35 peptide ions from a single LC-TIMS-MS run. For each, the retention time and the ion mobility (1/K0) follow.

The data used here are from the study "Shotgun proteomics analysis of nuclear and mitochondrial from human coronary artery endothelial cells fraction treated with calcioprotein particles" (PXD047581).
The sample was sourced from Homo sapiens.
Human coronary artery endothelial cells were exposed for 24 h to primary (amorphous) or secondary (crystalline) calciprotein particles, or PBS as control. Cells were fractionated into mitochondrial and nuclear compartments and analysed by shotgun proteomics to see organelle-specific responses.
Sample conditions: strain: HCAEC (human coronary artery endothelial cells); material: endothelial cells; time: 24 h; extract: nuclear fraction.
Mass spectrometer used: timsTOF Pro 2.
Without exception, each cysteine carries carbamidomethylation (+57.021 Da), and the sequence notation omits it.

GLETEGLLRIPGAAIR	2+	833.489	38.7	1.126
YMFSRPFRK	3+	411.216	13.2	0.705
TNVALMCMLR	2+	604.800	35.2	0.898
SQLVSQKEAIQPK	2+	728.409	11.1	1.058
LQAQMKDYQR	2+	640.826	9.2	0.951
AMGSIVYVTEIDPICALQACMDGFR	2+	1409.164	53.0	1.396
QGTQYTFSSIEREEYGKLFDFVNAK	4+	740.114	45.0	0.971
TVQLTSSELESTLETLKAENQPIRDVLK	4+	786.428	46.3	0.999
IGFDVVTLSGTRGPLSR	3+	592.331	38.7	0.824
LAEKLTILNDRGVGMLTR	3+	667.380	32.4	0.886
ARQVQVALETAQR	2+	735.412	12.9	1.016
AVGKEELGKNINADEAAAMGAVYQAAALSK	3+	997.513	41.1	1.059
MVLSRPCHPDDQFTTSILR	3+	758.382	28.7	0.937
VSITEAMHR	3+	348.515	13.5	0.705
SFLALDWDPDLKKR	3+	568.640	36.4	0.812
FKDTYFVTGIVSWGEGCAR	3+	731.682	42.9	0.897
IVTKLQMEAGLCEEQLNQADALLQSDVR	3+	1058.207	43.8	1.060
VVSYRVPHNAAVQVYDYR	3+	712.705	22.6	0.896
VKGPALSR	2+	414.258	7.8	0.788
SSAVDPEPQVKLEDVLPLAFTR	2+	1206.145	47.9	1.290
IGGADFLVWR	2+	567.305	41.4	0.854
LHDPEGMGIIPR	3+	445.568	23.1	0.739
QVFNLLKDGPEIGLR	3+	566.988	40.4	0.841
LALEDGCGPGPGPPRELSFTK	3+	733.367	31.5	0.893
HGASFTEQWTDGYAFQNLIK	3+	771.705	44.1	1.012
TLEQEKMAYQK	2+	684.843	10.0	0.976
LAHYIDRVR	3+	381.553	9.6	0.729
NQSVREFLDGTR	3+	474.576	18.1	0.733
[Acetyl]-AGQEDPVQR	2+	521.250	12.4	0.840
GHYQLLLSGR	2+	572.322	17.9	0.897
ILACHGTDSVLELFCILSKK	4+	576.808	48.4	0.883
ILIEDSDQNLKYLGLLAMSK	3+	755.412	46.8	1.022
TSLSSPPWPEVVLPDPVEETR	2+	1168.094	49.2	1.250
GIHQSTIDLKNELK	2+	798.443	16.9	1.091
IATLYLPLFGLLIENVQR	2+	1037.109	54.5	1.215